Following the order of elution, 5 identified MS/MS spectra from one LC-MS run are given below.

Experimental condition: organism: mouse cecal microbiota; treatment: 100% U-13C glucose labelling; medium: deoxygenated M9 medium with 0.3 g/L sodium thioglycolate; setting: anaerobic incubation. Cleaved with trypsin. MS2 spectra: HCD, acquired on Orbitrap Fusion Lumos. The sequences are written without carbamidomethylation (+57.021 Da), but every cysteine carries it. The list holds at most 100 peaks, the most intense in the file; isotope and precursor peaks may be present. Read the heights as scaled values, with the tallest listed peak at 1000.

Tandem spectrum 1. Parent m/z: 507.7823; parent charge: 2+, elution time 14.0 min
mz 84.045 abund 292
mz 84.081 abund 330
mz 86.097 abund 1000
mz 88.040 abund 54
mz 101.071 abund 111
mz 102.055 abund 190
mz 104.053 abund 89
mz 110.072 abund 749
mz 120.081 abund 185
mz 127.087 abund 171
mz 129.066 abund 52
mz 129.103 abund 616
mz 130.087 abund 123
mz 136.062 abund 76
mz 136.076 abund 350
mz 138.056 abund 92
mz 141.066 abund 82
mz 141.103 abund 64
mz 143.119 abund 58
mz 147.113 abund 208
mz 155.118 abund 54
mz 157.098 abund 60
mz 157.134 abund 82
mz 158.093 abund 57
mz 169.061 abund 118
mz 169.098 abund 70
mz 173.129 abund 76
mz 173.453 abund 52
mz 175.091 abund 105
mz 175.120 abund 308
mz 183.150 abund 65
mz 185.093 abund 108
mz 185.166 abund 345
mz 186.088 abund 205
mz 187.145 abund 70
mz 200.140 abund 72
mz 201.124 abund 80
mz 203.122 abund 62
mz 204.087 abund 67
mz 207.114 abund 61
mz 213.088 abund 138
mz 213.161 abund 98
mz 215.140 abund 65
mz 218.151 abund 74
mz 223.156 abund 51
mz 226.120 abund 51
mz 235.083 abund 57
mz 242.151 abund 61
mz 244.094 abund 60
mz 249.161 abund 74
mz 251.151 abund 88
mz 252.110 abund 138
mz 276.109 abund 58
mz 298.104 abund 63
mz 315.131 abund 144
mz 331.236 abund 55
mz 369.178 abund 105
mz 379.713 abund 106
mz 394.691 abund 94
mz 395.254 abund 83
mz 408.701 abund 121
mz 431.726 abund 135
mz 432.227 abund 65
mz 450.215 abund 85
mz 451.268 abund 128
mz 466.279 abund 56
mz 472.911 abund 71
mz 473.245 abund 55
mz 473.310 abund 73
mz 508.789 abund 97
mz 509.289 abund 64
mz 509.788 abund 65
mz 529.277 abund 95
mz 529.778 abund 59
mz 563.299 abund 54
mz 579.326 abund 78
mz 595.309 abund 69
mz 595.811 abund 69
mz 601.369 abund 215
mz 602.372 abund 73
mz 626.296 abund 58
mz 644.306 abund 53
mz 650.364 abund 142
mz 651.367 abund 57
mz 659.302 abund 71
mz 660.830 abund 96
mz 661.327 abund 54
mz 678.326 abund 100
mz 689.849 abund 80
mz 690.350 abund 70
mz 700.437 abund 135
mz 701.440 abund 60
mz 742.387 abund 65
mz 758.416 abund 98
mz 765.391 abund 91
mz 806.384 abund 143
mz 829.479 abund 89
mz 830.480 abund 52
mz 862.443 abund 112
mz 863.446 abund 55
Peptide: ANEVQAAIAK
Est. probability: 0.99
Next best: none found
Mods: none; Matched intensity: 37%; Bond coverage: 7 of 9
Marked peaks: 147.113 y1; 218.151 y2; 331.236 y3; 473.310 y5; 601.369 y6; 700.437 y7; 829.479 y8; 186.088 b2; 315.131 b3; 129.103 y1-H2O; 130.087 y1-NH3; 200.140 y2-H2O; 201.124 y2-NH3; 169.061 b2-NH3; 298.104 b3-NH3; 158.093 a2; 84.045 imm E-H2O; 84.081 imm K-NH3; 86.097 imm L/I; 101.071 imm Q; 102.055 imm E; 602.372 y6 13C; 701.440 y7 13C; 830.480 y8 13C

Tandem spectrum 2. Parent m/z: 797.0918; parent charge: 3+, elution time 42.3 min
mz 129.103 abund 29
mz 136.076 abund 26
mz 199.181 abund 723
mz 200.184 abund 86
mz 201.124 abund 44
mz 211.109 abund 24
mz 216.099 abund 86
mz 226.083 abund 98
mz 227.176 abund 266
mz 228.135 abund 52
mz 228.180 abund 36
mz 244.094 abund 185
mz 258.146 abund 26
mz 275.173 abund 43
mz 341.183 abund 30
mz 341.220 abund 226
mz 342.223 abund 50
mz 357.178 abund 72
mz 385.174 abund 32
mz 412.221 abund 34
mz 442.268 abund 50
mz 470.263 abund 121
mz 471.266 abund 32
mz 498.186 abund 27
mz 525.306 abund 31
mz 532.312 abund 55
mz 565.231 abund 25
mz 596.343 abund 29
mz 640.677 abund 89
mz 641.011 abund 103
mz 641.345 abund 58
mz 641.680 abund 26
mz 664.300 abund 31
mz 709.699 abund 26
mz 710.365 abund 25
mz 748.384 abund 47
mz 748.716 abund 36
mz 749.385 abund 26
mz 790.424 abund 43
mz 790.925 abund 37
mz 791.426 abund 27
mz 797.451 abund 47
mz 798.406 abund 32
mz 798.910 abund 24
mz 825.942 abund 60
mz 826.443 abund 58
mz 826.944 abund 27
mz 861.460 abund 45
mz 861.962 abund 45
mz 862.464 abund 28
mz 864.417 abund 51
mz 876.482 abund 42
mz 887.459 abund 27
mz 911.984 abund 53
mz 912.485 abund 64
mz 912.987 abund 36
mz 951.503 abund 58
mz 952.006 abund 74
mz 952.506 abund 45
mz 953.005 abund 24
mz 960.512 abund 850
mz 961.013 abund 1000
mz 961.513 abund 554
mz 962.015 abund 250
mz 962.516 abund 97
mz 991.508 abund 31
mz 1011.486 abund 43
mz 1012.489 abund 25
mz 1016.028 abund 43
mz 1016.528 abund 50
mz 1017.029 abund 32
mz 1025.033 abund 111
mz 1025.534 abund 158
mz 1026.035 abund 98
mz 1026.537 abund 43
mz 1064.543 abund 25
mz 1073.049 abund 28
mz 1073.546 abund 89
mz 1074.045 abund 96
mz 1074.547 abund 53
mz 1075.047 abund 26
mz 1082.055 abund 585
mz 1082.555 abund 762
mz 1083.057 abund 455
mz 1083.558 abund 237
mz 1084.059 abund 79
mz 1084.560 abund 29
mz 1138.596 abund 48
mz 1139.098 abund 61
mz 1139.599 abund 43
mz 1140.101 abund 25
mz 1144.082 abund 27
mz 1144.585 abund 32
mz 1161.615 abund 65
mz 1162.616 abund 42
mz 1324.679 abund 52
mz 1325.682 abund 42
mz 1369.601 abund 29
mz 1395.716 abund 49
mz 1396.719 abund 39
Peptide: IINEPTAAALAYGIDKTDKEQK
Est. probability: 0.99
Next best: none found
Mods: none; Matched intensity: 89%; Bond coverage: 16 of 21
Marked peaks: 275.173 y2; 532.312 y4; 748.384 y6; 876.482 y7; 991.508 y8; 1161.615 y10; 1324.679 y11; 1395.716 y12; 790.424 y14^2; 825.942 y15^2; 861.460 y16^2; 911.984 y17^2; 960.512 y18^2; 1025.033 y19^2; 1082.055 y20^2; 1138.596 y21^2; 227.176 b2; 341.220 b3; 470.263 b4; 129.103 y1-H2O; 258.146 y2-NH3; 951.503 y18-H2O^2; 1016.028 y19-H2O^2; 1073.049 y20-H2O^2; 1073.546 y20-NH3^2; 199.181 a2; 442.268 a4; 216.099 int. NE-CO; 226.083 int. NE-H2O; 228.135 int. IN; 244.094 int. NE; 341.183 int. PTAA; 357.178 int. INE; 412.221 int. PTAAA; 525.306 int. PTAAAL; 136.076 imm Y; 200.184 a2 13C; 228.180 b2 13C; 342.223 b3 13C; 471.266 b4 13C; 749.385 y6 13C; 790.925 y14^2 13C; 791.426 y14^2 13C2; 826.443 y15^2 13C; 826.944 y15^2 13C2; 861.962 y16^2 13C; 862.464 y16^2 13C2; 912.485 y17^2 13C; 912.987 y17^2 13C2; 952.006 y18-H2O^2 13C; 952.506 y18-H2O^2 13C2; 953.005 y18-H2O^2 13C3; 961.013 y18^2 13C; 961.513 y18^2 13C2; 962.015 y18^2 13C3; 1016.528 y19-H2O^2 13C; 1017.029 y19-H2O^2 13C2; 1025.534 y19^2 13C; 1026.035 y19^2 13C2; 1026.537 y19^2 13C3; 1074.045 y20-NH3^2 13C; 1074.547 y20-NH3^2 13C2; 1075.047 y20-NH3^2 13C3; 1082.555 y20^2 13C; 1083.057 y20^2 13C2; 1083.558 y20^2 13C3; 1139.098 y21^2 13C; 1139.599 y21^2 13C2; 1140.101 y21^2 13C3; 1162.616 y10 13C; 1325.682 y11 13C; 1396.719 y12 13C

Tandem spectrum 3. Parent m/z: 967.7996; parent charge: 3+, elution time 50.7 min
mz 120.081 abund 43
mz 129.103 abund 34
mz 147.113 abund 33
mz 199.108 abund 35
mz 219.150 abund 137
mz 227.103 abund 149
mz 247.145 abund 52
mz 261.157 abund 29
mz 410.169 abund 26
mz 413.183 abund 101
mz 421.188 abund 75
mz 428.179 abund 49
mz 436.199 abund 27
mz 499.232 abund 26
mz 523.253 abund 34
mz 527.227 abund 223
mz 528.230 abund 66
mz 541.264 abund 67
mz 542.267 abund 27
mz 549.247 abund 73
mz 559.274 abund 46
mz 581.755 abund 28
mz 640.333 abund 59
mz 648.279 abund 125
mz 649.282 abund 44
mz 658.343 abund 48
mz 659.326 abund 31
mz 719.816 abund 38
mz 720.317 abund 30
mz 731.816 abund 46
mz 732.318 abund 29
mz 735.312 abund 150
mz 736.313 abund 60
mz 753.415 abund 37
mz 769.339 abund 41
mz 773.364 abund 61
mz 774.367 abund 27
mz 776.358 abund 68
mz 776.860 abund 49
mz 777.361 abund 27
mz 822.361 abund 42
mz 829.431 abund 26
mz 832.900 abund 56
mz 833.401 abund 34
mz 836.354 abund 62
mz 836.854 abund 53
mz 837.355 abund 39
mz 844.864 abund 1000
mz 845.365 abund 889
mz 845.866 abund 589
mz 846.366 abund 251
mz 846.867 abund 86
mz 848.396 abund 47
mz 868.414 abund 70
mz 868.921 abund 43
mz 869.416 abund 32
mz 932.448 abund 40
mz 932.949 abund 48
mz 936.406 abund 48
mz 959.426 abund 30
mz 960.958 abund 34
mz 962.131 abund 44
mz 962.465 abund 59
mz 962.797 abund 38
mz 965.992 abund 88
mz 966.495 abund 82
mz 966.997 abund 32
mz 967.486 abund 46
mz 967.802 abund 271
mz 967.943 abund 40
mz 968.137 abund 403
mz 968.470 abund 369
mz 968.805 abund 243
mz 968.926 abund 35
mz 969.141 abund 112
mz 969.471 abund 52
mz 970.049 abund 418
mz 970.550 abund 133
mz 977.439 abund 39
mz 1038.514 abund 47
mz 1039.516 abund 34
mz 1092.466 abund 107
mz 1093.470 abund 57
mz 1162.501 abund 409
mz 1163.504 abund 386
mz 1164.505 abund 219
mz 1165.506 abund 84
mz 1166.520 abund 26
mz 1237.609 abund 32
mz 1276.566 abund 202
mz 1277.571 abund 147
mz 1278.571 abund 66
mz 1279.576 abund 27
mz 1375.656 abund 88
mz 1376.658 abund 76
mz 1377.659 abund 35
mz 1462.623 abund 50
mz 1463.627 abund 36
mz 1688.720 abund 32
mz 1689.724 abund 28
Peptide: AAEGHDENISREEIIAQGLVSEENYK
Est. probability: 0.90
Next best: none found
Mods: none; Matched intensity: 21%; Bond coverage: 8 of 25
Marked peaks: 147.113 y1; 769.339 y6; 868.414 y7; 1038.514 y9; 1237.609 y11; 719.816 b13^2; 776.358 b14^2; 832.900 b15^2; 932.448 b17^2; 960.958 b18^2; 129.103 y1-H2O; 962.131 precursor-NH3^3; 967.802 precursor^3; 720.317 b13^2 13C; 776.860 b14^2 13C; 777.361 b14^2 13C2; 833.401 b15^2 13C; 869.416 y7 13C; 932.949 b17^2 13C; 962.465 precursor-NH3^3 13C; 962.797 precursor-NH3^3 13C2; 968.137 precursor^3 13C; 968.470 precursor^3 13C2; 968.805 precursor^3 13C3; 1039.516 y9 13C
Further peaks fit a co-eluting peptide: TADGTIVLADEISPDTCR, 2+, precursor 967.46. Ions: 436.199 y3; 559.274 b6; 648.279 y5; 658.343 b7; 735.312 y6; 848.396 y7; 977.439 y8; 1092.466 y9; 1163.504 y10; 1375.656 y12

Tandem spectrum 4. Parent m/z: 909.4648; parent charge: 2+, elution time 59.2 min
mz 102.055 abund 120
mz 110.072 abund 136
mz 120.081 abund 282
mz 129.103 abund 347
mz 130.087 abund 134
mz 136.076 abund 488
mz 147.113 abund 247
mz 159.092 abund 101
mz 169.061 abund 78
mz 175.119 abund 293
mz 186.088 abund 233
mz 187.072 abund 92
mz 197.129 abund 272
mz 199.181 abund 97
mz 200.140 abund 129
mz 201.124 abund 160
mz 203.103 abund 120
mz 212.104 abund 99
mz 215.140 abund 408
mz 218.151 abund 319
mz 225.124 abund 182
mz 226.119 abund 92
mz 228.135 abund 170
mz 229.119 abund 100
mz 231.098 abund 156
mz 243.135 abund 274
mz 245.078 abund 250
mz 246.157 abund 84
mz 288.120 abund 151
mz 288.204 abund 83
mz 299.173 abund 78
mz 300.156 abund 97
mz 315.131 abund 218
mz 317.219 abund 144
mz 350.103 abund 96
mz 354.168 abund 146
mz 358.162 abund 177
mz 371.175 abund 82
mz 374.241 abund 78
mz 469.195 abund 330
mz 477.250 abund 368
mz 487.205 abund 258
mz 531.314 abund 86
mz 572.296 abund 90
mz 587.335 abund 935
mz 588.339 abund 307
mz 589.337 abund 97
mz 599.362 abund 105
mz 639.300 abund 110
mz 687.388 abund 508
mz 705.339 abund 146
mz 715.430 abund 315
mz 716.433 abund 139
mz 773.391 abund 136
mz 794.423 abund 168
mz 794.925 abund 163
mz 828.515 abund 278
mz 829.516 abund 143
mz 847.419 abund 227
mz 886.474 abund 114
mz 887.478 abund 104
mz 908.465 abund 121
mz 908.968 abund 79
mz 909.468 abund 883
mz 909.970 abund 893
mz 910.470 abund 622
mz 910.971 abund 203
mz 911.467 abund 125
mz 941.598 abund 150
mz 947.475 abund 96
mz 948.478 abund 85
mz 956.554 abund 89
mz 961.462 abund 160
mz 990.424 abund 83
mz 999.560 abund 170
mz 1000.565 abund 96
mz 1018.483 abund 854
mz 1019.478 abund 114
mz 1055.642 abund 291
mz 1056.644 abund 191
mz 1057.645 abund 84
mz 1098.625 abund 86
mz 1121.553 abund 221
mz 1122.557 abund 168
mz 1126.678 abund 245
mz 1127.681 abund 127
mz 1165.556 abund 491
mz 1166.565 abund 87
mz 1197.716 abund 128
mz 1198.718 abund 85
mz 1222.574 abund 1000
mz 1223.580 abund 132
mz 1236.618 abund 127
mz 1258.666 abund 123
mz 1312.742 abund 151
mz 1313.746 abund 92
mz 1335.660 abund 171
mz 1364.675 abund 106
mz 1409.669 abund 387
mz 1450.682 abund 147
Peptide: TEGSMDAANLLKPMLAR
Est. probability: 0.99
Next best: none found
Mods: none; Matched intensity: 37%; Bond coverage: 12 of 16
Marked peaks: 175.119 y1; 246.157 y2; 587.335 y5; 715.430 y6; 828.515 y7; 941.598 y8; 1055.642 y9; 1126.678 y10; 1197.716 y11; 599.362 y11^2; 1312.742 y12; 794.423 y15^2; 231.098 b2; 288.120 b3; 990.424 b10; 203.103 a2; 909.468 precursor^2; 299.173 int. ANL; 102.055 imm E; 588.339 y5 13C; 589.337 y5 13C2; 716.433 y6 13C; 794.925 y15^2 13C; 829.516 y7 13C; 909.970 precursor^2 13C; 910.470 precursor^2 13C2; 910.971 precursor^2 13C3; 1056.644 y9 13C; 1057.645 y9 13C2; 1127.681 y10 13C; 1198.718 y11 13C; 1313.746 y12 13C

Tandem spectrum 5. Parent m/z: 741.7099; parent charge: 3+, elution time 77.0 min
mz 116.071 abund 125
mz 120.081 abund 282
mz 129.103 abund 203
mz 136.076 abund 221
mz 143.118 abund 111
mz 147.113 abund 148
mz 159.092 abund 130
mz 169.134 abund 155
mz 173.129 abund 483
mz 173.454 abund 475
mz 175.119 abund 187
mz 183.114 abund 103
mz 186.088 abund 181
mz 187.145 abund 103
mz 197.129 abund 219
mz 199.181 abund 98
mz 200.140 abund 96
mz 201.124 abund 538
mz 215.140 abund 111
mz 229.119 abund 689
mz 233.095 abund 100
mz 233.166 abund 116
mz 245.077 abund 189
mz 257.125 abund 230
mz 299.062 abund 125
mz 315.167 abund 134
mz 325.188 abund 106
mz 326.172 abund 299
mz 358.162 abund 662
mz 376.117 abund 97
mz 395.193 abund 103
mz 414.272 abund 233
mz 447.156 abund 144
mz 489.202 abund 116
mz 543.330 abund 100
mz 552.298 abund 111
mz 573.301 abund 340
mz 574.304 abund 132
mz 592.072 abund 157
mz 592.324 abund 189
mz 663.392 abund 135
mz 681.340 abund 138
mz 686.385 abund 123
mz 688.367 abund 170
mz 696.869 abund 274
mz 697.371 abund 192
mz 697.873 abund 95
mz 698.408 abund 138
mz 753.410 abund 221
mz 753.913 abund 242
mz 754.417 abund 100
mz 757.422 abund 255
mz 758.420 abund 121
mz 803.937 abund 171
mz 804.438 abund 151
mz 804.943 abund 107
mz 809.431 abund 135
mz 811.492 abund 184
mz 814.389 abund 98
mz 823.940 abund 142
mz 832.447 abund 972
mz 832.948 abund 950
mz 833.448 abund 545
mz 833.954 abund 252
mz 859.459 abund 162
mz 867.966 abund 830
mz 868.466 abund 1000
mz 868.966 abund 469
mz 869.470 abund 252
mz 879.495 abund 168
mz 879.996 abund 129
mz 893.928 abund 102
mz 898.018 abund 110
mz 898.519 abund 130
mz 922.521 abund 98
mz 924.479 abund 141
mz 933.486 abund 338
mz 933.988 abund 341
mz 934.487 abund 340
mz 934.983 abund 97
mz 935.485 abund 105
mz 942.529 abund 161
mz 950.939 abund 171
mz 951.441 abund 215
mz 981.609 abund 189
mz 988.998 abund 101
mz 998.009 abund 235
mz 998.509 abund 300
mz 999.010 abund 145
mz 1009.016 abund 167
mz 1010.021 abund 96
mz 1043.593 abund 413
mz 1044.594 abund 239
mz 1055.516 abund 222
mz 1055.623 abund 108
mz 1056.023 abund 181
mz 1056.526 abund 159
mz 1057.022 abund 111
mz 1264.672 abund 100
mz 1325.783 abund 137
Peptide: LDEMAGTIQNDILKEFMVR
Est. probability: 0.99
Next best: none found
Mods: none; Matched intensity: 58%; Bond coverage: 14 of 18
Marked peaks: 175.119 y1; 552.298 y4; 681.340 y5; 809.431 y6; 922.521 y7; 1264.672 y10; 696.869 y11^2; 753.410 y12^2; 803.937 y13^2; 832.447 y14^2; 867.966 y15^2; 933.486 y16^2; 998.009 y17^2; 1055.516 y18^2; 229.119 b2; 358.162 b3; 489.202 b4; 823.940 y14-NH3^2; 859.459 y15-NH3^2; 924.479 y16-H2O^2; 988.998 y17-H2O^2; 201.124 a2; 376.117 int. DEM; 447.156 int. DEMA; 120.081 imm F; 697.371 y11^2 13C; 697.873 y11^2 13C2; 753.913 y12^2 13C; 754.417 y12^2 13C2; 804.438 y13^2 13C; 804.943 y13^2 13C2; 832.948 y14^2 13C; 833.448 y14^2 13C2; 833.954 y14^2 13C3; 868.466 y15^2 13C; 868.966 y15^2 13C2; 869.470 y15^2 13C3; 933.988 y16^2 13C; 934.487 y16^2 13C2; 934.983 y16^2 13C3; 998.509 y17^2 13C; 999.010 y17^2 13C2; 1056.023 y18^2 13C; 1056.526 y18^2 13C2; 1057.022 y18^2 13C3